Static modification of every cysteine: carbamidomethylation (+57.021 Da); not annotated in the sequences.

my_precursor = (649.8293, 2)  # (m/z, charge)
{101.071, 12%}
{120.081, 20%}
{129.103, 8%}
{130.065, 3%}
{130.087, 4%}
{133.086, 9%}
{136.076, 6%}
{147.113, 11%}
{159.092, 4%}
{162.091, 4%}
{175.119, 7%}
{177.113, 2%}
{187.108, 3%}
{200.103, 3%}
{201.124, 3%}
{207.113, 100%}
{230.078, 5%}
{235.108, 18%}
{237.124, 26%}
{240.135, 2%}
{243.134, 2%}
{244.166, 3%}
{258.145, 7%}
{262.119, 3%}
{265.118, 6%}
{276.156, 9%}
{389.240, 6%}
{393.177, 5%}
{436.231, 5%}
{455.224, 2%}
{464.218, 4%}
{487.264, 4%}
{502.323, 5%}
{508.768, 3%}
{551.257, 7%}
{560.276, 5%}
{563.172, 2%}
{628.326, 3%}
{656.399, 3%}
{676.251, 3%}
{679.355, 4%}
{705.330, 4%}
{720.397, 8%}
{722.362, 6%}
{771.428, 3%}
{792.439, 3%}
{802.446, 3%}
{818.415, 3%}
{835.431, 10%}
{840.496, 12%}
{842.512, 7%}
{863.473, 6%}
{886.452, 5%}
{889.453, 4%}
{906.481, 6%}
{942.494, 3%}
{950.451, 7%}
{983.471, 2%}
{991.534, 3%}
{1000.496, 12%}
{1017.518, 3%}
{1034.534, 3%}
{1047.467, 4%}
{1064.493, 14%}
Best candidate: TYQAIK[+43.0058]DFNR (90%)
PTMs: carbamylation on K6 | Elemental formula: C57H87N17O18 | Calculated mass: 1297.6415 Da | Error: +2.0 ppm | Explained intensity: 28% | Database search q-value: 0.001 | From protein: Acetyl-CoA carboxylase 1 (ACACA, Q13085) | Protein positions: 2026-2035 | Organism: Homo sapiens | Observed mass: 1297.644 Da
Labelled peaks:
{101.071, 12%} immonium Q
{120.081, 20%} immonium F
{129.103, 8%} unknown
{130.065, 3%} unknown
{130.087, 4%} unknown
{133.086, 9%} unknown
{136.076, 6%} immonium Y
{147.113, 11%} unknown
{159.092, 4%} unknown
{162.091, 4%} unknown
{175.119, 7%} y1
{177.113, 2%} unknown
{187.108, 3%} unknown
{200.103, 3%} unknown
{201.124, 3%} unknown
{207.113, 100%} unknown
{230.078, 5%} unknown
{235.108, 18%} unknown
{237.124, 26%} a2
{240.135, 2%} unknown
{243.134, 2%} unknown
{244.166, 3%} unknown
{258.145, 7%} unknown
{262.119, 3%} unknown
{265.118, 6%} b2
{276.156, 9%} unknown
{389.240, 6%} unknown
{393.177, 5%} b3
{436.231, 5%} y3
{455.224, 2%} unknown
{464.218, 4%} b4
{487.264, 4%} unknown
{502.323, 5%} unknown
{508.768, 3%} y8-H2O^2
{551.257, 7%} y4
{560.276, 5%} b5-NH3
{563.172, 2%} unknown
{628.326, 3%} unknown
{656.399, 3%} unknown
{676.251, 3%} unknown
{679.355, 4%} unknown
{705.330, 4%} y5-NH3
{720.397, 8%} unknown
{722.362, 6%} y5
{771.428, 3%} unknown
{792.439, 3%} unknown
{802.446, 3%} unknown
{818.415, 3%} y6-NH3
{835.431, 10%} unknown
{840.496, 12%} unknown
{842.512, 7%} unknown
{863.473, 6%} unknown
{886.452, 5%} unknown
{889.453, 4%} y7-NH3
{906.481, 6%} y7
{942.494, 3%} unknown
{950.451, 7%} unknown
{983.471, 2%} unknown
{991.534, 3%} unknown
{1000.496, 12%} unknown
{1017.518, 3%} y8-NH3
{1034.534, 3%} y8
{1047.467, 4%} unknown
{1064.493, 14%} unknown

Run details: This one is from Homo sapiens. Conditions of this sample: treatment: bait: biotinylated LINC00955 RNA probe. The proteins were cleaved with trypsin. The fragmentation method was HCD, and the measurements were made on Q Exactive HF.